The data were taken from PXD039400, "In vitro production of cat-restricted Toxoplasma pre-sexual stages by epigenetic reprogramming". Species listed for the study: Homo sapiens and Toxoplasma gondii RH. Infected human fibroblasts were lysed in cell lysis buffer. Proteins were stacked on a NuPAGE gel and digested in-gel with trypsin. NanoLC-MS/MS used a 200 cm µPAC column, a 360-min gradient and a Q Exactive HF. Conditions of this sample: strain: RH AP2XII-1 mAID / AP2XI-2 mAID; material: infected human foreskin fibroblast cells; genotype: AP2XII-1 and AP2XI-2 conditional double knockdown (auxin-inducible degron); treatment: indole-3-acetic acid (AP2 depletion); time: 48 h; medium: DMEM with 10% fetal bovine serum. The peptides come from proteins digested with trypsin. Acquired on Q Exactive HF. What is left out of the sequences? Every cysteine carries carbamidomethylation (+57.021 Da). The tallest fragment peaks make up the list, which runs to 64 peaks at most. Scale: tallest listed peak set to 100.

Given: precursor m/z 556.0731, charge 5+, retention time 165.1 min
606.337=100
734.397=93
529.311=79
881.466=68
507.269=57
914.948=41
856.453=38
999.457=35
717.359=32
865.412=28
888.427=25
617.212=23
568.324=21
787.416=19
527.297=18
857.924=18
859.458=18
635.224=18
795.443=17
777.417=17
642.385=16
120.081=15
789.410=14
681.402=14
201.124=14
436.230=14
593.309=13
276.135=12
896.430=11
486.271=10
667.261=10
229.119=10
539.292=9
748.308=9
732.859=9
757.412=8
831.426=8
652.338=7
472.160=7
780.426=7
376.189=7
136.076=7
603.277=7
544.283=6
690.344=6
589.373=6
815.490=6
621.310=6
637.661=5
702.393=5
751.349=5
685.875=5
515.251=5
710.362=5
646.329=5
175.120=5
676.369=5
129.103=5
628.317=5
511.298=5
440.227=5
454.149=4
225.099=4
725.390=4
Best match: SHCSYLQGLYDRPADFANLGNHLK
Estimated confidence: fairly high
Next best: none found
Molecular formula: C122H182N36O37S | Calculated monoisotopic mass: 2775.3187 Da | Explained intensity: 13% | Order not fixed by the main ion series: S1-H2, C3-S4, Q7-A17, N21-K24
Peak identities:
* 617.212 = b5-H2O
* 568.324 = y5
* 635.224 = b5
* 795.443 = y7
* 120.081 = immonium F
* 681.402 = y6
* 748.308 = b6
* 472.160 = b4
* 136.076 = immonium Y
* 129.103 = y1-H2O
* 511.298 = y4
* 454.149 = b4-H2O
* 225.099 = b2
Probable co-eluting peptide: DLFQVAFNR (2+, m/z 555.29): y1 175.120, b2 229.119, b3 376.189, y3 436.230, y4 507.269, y5 606.337, y6 734.397, y7 881.466